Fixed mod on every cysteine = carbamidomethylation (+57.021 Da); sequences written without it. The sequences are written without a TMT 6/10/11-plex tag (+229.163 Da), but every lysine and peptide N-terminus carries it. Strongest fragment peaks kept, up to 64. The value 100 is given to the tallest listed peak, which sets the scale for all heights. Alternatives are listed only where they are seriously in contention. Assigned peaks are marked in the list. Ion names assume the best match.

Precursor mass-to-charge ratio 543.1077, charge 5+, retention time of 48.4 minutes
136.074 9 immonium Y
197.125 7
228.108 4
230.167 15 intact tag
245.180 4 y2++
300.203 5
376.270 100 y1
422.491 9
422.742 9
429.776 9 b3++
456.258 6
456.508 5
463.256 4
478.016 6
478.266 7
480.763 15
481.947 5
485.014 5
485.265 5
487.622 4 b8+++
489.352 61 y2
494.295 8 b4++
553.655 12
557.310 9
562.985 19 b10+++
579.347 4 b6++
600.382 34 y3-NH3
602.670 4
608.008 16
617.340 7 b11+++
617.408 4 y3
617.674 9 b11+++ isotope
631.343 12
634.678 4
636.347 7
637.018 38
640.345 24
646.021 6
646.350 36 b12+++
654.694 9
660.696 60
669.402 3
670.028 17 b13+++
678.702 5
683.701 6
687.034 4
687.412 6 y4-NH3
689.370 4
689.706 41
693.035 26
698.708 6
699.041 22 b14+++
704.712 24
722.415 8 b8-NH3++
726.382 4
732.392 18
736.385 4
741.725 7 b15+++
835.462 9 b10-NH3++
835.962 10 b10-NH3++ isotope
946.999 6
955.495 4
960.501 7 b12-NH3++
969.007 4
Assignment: KRDELGFRPEYSASQLK
P(correct): 0.99
Modified residues: only the fixed ones
Chemical formula: C113[13C]12H202N29[15N]3O34
Mass error: -13.0 ppm
Backbone bonds with an ion: 11 of 16
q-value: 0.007
Protein: Poly [ADP-ribose] polymerase 1 (Parp1, P11103)
Residues: 166-182
Taxon: Mus musculus
Observed mass: 2710.502 Da

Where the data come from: Organism of origin: Mus musculus. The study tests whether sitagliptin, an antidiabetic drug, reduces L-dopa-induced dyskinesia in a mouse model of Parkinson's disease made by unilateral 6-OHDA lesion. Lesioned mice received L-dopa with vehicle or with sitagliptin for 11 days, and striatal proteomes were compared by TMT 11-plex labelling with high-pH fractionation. The sample: run type: fraction series; material: striatum; mixed conditions: vehicle + L-dopa and sitagliptin + L-dopa; fraction: fraction 11. Digestion was done with trypsin. Mass spectrometer: Orbitrap Exploris 240. Fragmentation method: HCD.